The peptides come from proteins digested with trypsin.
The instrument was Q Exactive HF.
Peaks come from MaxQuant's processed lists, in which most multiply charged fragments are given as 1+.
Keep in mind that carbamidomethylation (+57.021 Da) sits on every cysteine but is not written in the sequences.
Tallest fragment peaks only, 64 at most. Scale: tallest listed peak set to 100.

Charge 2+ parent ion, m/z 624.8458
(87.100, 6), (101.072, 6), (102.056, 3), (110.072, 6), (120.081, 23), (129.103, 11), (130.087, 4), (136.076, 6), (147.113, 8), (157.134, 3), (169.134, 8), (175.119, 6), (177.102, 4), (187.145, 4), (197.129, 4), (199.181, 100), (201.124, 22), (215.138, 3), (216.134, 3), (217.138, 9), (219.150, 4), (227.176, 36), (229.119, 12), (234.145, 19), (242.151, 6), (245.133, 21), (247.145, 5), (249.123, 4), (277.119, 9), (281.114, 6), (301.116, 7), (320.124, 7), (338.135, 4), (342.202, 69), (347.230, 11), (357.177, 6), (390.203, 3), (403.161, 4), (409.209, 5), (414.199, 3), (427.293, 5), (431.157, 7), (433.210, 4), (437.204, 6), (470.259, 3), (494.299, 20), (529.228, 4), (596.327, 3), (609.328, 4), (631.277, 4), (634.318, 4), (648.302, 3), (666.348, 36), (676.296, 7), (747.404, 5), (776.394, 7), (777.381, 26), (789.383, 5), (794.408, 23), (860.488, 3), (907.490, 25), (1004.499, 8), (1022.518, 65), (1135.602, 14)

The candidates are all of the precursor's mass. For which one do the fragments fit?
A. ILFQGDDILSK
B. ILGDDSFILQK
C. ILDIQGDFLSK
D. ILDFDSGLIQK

C, peptide ILDIQGDFLSK. A count of matched b and y ions gives 7 for A, 4 for B, 12 for C and 6 for D.

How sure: 99%
What each peak is: [(147.113, "y1"), (234.145, "y2"), (347.230, "y3"), (494.299, "y4"), (609.328, "y5"), (666.348, "y6"), (794.408, "y7"), (907.490, "y8"), (1022.518, "y9"), (1135.602, "y10"), (227.176, "b2"), (342.202, "b3"), (129.103, "y1-18"), (130.087, "y1-17"), (216.134, "y2-18"), (776.394, "y7-18"), (777.381, "y7-17"), (1004.499, "y9-18"), (199.181, "a2"), (201.124, "int LS"), (229.119, "int LD"), (242.151, "int IQ"), (301.116, "int QGD"), (320.124, "int GDF"), (357.177, "int DIQ"), (414.199, "int DIQG"), (433.210, "int GDFL"), (470.259, "int LDIQ"), (101.072, "imm(Q)"), (120.081, "imm(F)")]